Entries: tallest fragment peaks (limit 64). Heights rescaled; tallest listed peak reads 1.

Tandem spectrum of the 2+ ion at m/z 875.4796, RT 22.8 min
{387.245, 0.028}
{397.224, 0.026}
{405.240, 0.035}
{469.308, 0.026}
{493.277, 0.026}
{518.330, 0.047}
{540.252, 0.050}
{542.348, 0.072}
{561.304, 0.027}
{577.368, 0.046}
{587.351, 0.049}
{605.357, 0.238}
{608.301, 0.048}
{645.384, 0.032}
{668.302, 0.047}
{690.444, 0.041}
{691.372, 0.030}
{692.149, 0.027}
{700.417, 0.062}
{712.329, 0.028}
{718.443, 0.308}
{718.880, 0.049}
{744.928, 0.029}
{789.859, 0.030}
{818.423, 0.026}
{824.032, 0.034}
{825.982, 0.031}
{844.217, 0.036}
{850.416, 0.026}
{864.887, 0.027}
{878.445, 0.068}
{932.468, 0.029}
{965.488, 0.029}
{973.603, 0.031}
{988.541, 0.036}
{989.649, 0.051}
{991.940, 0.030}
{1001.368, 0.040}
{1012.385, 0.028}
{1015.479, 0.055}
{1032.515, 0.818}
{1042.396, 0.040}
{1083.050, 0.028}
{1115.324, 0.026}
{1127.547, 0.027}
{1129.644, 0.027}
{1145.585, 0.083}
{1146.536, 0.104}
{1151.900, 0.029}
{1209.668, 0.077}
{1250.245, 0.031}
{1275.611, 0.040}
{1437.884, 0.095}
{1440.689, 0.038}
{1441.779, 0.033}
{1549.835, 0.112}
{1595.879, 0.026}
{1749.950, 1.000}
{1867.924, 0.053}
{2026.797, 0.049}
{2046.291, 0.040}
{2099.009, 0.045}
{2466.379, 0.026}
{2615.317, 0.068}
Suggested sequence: TVIKYLPGPLQDMFK
Assignment confidence: 0.50
Runners-up: TVLKYLPGPLQDMFK (confidence 0.50)
Fragment matches under the best match: 540.252 [y4], 668.302 [y5 +Q], 878.445 [y7 +PL], 1032.515 [y9 +PG], 1145.585 [y10 +L], 718.880 [y12^2 +KY], 1549.835 [y13 +I], 605.357 [b5], 718.443 [b6 +L], 1015.479 [y9-NH3], 587.351 [b5-H2O], 577.368 [a5], 1749.950 [precursor], 493.277 [internal-PGPLQ], 518.330 [internal-IKYL], 608.301 [internal-PGPLQD]

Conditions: Organism of origin: Mus musculus. Keep in mind that nobody digested this sample with a protease before measuring it. Instrument for these spectra: timsTOF Pro.